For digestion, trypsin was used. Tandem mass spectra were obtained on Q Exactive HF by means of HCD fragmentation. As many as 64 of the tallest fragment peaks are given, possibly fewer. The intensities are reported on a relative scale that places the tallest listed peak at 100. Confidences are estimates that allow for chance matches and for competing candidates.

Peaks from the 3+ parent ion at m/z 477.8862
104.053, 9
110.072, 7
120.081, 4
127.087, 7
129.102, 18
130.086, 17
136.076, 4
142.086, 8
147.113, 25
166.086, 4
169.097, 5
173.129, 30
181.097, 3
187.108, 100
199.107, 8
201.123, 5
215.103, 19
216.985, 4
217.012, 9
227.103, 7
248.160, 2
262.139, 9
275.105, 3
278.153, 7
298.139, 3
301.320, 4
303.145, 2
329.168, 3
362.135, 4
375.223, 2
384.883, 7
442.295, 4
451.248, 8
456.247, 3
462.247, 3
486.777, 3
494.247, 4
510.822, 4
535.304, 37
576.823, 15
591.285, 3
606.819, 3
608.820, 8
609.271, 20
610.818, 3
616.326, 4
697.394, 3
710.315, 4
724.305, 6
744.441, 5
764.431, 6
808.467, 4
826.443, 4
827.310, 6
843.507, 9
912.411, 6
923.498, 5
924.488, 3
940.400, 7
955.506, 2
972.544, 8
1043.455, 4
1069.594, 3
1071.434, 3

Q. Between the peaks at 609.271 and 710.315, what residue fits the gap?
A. Subtraction gives 101.044, which matches the residue mass of threonine (T) (101.048).

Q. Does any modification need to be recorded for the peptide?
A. No modification to report.

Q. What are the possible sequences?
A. DVYRGMTDCLMK
Estimated confidence: secure, 99%

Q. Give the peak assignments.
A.
mz,ion
187.108,a2+
147.113,y1+
609.271,y5+
215.103,b2+
129.102,y1-H2O+
130.086,y1-NH3+
104.053,M immonium
278.153,y2+
494.247,y4+
710.315,y6+
136.076,Y immonium
591.285,b5+
Another precursor seems to contribute: DVM[Oxidation]PEVNRVLDK, charge 3, m/z 477.58; its peaks: y2+ 262.139, b3+ 362.135, y3+ 375.223, y6+ 744.441, y7+ 843.507, y8+ 972.544, y9+ 1069.594